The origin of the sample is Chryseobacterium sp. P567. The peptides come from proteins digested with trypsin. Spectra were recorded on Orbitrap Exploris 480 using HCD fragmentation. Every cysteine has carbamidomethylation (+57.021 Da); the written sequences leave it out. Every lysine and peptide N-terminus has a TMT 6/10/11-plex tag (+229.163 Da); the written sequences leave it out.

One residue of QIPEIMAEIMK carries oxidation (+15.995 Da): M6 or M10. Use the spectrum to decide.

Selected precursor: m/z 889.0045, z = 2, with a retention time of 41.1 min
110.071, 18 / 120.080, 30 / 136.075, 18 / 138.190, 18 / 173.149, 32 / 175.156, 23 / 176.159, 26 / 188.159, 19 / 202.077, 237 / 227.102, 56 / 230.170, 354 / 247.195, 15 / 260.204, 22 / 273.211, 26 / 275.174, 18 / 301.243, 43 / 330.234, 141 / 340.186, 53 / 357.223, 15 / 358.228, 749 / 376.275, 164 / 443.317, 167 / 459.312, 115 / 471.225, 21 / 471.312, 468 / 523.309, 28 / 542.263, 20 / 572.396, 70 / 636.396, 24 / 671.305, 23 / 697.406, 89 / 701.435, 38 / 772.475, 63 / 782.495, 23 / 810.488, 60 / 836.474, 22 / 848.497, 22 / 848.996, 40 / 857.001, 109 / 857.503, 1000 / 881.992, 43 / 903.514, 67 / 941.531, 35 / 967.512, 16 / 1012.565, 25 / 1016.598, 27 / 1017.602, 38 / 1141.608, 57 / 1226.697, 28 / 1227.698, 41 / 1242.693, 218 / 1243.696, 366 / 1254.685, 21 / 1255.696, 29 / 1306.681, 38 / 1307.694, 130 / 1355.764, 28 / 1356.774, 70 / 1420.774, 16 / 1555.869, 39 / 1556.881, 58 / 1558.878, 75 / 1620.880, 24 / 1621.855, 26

There is a fit between y2 at 523.309, b6 at 941.531 and b8 at 1141.608 and M10, and none between y2 at 523.309, b6 at 941.531 and b8 at 1141.608 and M6. The peptide is QIPEIMAEIM(+15.99)K; the site is M10.

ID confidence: confident, 99%
Fragment annotation: b1 358.228, b2 471.312, tag ion 230.170, y9-CH4SO 1242.693, a2 443.317, y1 376.275, a1 330.234, y2-CH4SO 459.312, precursor-CH4SO 2+ 857.001, b4 697.406, y3-CH4SO 572.396, y6-CH4SO 903.514, y5-CH4SO 772.475, b5 810.488, b8 1141.608, internal IPE 340.186, a9 isotope 1227.698, y9 1306.681, y4-CH4SO 701.435, b6 941.531, b9 isotope 1255.696, a9 1226.697, y2 523.309, y7-CH4SO 1016.598, b7 1012.565, y3 636.396, internal PEIMAE 671.305, a5 782.495, y5 836.474, b9 1254.685, internal PEIM 471.225, internal PEIMA 542.263, y6 967.512